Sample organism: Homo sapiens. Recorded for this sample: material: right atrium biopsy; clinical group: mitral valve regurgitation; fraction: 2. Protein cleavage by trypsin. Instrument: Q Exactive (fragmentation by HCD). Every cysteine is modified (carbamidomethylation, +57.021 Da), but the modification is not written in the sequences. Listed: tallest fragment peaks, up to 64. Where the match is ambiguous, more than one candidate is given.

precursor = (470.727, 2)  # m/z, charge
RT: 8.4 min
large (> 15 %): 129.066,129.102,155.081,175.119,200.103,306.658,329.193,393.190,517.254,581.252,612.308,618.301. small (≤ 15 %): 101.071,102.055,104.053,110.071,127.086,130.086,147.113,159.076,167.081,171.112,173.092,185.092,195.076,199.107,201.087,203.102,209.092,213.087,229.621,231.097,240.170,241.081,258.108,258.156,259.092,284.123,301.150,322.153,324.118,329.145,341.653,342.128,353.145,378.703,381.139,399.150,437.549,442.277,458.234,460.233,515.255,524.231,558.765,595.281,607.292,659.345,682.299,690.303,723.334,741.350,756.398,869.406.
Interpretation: AGAEPGPGER [high, 99%]
Chemical formula: C38H61N13O15
Theoretical neutral mass: 939.4410 Da
Explained intensity: 41%
Cleavages seen: 7 of 9
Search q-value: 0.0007
Protein: Protein phosphatase 1 regulatory subunit 12C (PPP1R12C, Q9BZL4)
Species: Homo sapiens
Precursor neutral mass: 939.439 Da
Residues whose order the peaks leave open: P7-E9
Peak annotations:
612.308	y6
200.103	b3
306.658	y6++
175.119	y1
129.066	b2
515.255	y5
102.055	imm. E
258.108	internal-GAE
458.234	y4
301.150	a4
101.071	a2
329.145	b4
723.334	y7-H2O
741.350	y7
595.281	y6-NH3
869.406	y9
284.123	internal-EPG
Likely also present: EETGMAM[+15.9949]R, 2+, precursor 470.70. Ions: b2 259.092, y2 322.153, y3 393.190, y4 524.231, y5 581.252, y6 682.299